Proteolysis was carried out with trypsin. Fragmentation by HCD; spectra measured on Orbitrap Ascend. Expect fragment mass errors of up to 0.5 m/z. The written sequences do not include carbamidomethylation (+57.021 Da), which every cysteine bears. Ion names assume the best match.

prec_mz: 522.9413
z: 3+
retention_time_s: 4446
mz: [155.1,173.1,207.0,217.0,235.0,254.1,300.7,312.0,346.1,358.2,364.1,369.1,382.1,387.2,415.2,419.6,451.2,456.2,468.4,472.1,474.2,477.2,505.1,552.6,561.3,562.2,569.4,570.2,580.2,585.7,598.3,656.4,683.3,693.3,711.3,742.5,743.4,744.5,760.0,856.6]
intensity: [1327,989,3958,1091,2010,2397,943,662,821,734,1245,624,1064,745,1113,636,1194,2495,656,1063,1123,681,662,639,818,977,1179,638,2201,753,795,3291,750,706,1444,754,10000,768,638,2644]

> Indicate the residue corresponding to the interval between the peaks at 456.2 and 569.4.
Taking the difference yields 113.2, in agreement with leucine or isoleucine (L/I), residue mass 113.1.

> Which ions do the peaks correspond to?
155.1 is y(1) | 254.1 is y(2) | 369.1 is y(3) | 456.2 is y(4) | 569.4 is y(5) | 656.4 is y(6) | 743.4 is y(7) | 856.6 is y(8) | 235.0 is b(2) | 382.1 is b(3) | 598.3 is b(5) | 711.3 is b(6) | 217.0 is b(2)-18 | 451.2 is b(4)-18 | 580.2 is b(5)-18 | 693.3 is b(6)-18 | 207.0 is a(2) | 683.3 is a(6) | 744.5 is y(7) iso1

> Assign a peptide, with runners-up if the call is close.
SFFSEIISSISDVK[Label:13C(6)15N(2)], probability 99%

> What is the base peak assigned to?
m/z: 743.4 | Ion: y(7) | Description: the last 7 residues (SSISDVK), charge 1+

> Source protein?
Serine/threonine-protein phosphatase 2A 55 kDa regulatory subunit B alpha isoform (PPP2R2A, P63151), residues 279 to 292 (shared; other genes: 2).

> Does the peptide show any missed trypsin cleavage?
None.